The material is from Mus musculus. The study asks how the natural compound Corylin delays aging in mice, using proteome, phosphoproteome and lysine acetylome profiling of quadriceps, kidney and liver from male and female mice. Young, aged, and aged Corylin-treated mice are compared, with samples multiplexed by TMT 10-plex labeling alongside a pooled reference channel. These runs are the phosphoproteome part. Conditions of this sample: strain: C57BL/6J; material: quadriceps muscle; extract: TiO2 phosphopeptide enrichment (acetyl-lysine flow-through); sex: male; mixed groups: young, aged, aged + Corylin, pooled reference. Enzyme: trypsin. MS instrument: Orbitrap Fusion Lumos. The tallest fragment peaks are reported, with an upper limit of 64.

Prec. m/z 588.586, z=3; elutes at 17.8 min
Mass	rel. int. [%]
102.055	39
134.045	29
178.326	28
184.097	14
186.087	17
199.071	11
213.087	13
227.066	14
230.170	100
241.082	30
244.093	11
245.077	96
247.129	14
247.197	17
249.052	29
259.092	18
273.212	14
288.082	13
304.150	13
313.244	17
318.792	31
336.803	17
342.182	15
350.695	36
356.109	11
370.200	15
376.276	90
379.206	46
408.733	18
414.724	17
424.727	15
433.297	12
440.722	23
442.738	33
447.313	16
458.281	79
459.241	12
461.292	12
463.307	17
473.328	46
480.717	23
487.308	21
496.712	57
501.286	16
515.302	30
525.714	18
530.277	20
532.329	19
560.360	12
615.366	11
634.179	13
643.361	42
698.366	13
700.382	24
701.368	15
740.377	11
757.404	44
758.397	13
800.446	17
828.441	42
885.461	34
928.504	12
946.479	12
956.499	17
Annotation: y1 (134.045) | b1 (458.281) | b2 (515.302) | b3 (643.361) | b4 (700.382) | b4^2 (350.695) | b5 (757.404) | b5^2 (379.206) | b6 (828.441) | b6^2 (414.724) | b7 (885.461) | b8 (956.499) | y2-18 (245.077) | b4-17^2 (342.182) | b5-17 (740.377) | b5-18^2 (370.200) | a2 (487.308) | a3 (615.366) | a6 (800.446) | a8 (928.504) | int(GGA) (186.087) | int(AGD) (244.093) | int(GDD) (288.082) | immonium E (102.055) | tag ion (230.170)
Best candidate: [+229.1629]-K[+100.0160]GQGGAGAGDDEEED
Conf.: 90%
Not ruled out: nothing close
Modified residues: a TMT 6/10/11-plex tag on the N-terminus and succinylation on K1; Formula: C66[13C]4H107N18[15N]O34; Theoretical neutral mass: 1762.7332 Da; Cleavages seen: 9 of 14; Protein: Small ribosomal subunit protein uS4 (Rps9, Q6ZWN5); Organism: Mus musculus